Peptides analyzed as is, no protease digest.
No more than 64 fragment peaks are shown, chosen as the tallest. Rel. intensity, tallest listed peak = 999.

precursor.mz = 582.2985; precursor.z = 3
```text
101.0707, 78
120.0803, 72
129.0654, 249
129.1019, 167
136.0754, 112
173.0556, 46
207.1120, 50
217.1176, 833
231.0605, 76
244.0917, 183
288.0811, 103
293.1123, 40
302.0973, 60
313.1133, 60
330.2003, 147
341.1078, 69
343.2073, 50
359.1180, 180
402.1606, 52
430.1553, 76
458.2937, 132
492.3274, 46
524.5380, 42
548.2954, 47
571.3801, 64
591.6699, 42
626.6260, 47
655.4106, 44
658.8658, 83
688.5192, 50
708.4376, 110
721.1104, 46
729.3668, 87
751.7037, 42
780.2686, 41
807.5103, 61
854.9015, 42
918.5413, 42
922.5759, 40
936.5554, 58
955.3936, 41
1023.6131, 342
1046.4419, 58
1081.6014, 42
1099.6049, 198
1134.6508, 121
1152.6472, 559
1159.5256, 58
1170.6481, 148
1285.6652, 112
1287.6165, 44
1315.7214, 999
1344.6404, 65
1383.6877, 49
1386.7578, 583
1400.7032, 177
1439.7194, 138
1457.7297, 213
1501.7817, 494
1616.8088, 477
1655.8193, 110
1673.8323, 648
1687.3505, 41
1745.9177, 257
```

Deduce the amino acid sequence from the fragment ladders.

The precursor at m/z 582.2985, charge 3+, has a neutral mass of 1743.874 Da.

y series read C-terminus first; origin at water plus a proton (19.018):
y2 217.1176: +198.0998 = a gap that could be P + T
y3 330.2003: +113.0827 = L/I
y4 458.2937: +128.0934 = K
y5 571.3801: +113.0864 = L/I
y6 708.4376: +137.0575 = H
y8 922.5759: +214.1383 = a gap that could be L/I + T
y9 1023.6131: +101.0372 = T
y11 1315.7214: +292.1083 = a gap that could be E + Y
y12 1386.7578: +71.0364 = A
y13 1501.7817: +115.0239 = D
y14 1616.8088: +115.0271 = D
y15 1673.8323: +57.0235 = G
Subtracting the last y ion from MH+: 71.05 = A

Here is the b series, read from the N-terminus and starting from a proton (1.007):
b? 129.0654: +128.0581 = a gap that could be Q, or A + G
b? 244.0917: +115.0263 = D
b? 359.1180: +115.0263 = D
b? 430.1553: +71.0373 = A

Together the steps give AGDDA[292.1083 Da]T[214.1383 Da]HLKL[198.0998 Da], with each open stretch written as its mass. Any L could be I.

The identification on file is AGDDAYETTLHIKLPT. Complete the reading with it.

YE accounts for the 292.1083 gap (calc. 292.106).
TL accounts for the 214.1383 gap (calc. 214.132).
PT accounts for the 198.0998 gap (calc. 198.100).
Peptide mass: 1743.868 Da (calculated).

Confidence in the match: 99%
Assignments: 217.1176 y2 +PT | 330.2003 y3 +L | 458.2937 y4 +K | 571.3801 y5 +I | 708.4376 y6 +H | 922.5759 y8 +TL | 1023.6131 y9 +T | 1315.7214 y11 +YE | 1386.7578 y12 +A | 1501.7817 y13 +D | 1616.8088 y14 +D | 1673.8323 y15 +G | 129.0654 b2 +AG | 244.0917 b3 +D | 359.1180 b4 +D | 430.1553 b5 +A | 1134.6508 y10-H2O | 1655.8193 y15-H2O | 341.1078 b4-H2O | 101.0707 a2 | 402.1606 a5 | 173.0556 GD internal | 231.0605 DD internal | 288.0811 GDD internal | 293.1123 YE internal | 302.0973 DDA internal | 492.3274 LHIK internal | 136.0754 imm(Y)